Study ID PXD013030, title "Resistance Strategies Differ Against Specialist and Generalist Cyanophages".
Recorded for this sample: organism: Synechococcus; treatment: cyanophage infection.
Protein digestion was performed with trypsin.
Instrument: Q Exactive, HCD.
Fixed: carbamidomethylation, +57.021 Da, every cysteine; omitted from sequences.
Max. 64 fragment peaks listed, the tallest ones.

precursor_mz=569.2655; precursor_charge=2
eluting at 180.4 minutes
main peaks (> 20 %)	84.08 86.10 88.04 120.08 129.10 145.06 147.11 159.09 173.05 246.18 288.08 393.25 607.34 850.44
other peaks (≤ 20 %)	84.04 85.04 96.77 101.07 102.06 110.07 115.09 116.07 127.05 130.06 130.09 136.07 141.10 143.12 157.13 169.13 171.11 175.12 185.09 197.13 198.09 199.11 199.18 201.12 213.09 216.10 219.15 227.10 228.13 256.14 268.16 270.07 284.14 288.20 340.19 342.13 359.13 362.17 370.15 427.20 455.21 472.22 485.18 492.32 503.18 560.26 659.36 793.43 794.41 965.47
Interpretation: DGDGWDVFVK - very high, 99%
Elemental formula: C52H72N12O17
Error: +2.3 ppm
Intensity explained: 54%
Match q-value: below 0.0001
Observed mass: 1136.516 Da
Peaks accounted for:
imm(K-17) 84.08
a1 88.04
imm(F) 120.08
y1-18 129.10
y1-17 130.09
a2 145.06
y1 147.11
imm(W) 159.09
b2 173.05
y2 246.18
b3-18 270.07
b3 288.08
int DGW 359.13
int DVF 362.17
y3 393.25
y4 492.32
precursor-18^2 560.26
y5 607.34
y6 793.43
y7 850.44
y8 965.47